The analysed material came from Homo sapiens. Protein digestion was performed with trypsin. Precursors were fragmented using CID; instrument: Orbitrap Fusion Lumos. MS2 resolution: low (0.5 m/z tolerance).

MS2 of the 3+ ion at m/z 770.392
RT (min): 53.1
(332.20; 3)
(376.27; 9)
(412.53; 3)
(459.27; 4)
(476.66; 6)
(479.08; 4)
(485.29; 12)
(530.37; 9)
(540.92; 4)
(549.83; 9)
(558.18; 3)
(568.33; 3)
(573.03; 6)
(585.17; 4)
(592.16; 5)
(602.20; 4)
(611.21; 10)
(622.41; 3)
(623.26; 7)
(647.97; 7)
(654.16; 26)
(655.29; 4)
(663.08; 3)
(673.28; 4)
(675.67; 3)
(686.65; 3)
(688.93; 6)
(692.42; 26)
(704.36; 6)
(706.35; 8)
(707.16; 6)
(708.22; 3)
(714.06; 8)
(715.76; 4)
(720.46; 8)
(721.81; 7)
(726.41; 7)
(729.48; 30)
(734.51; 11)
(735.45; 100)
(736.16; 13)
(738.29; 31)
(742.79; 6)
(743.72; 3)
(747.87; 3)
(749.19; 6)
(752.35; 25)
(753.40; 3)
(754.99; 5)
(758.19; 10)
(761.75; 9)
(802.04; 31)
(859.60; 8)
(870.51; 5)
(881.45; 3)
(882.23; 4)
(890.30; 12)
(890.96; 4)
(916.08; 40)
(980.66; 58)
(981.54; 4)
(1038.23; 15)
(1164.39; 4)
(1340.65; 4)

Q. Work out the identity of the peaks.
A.
332.20	y3-H2O
459.27	b2
479.08	y4
485.29	b7++
530.37	b3
549.83	b8++
592.16	y5
611.21	b12+++
623.26	b9++
654.16	b13+++
692.42	b14+++
720.46	y10++
735.45	b15+++
738.29	b5-NH3
802.04	b10++
859.60	b11++
870.51	b6
890.30	y13++
916.08	b12++
980.66	b13++
1038.23	b14++
1340.65	y9

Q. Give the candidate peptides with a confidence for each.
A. TK(tmt)APQDVEM(ox)K(tmt)DLEDES - almost certain, 99%

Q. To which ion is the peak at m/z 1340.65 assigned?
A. It is y9 at m/z 1340.65: the last 9 residues (EMKDLEDES), charge 1+.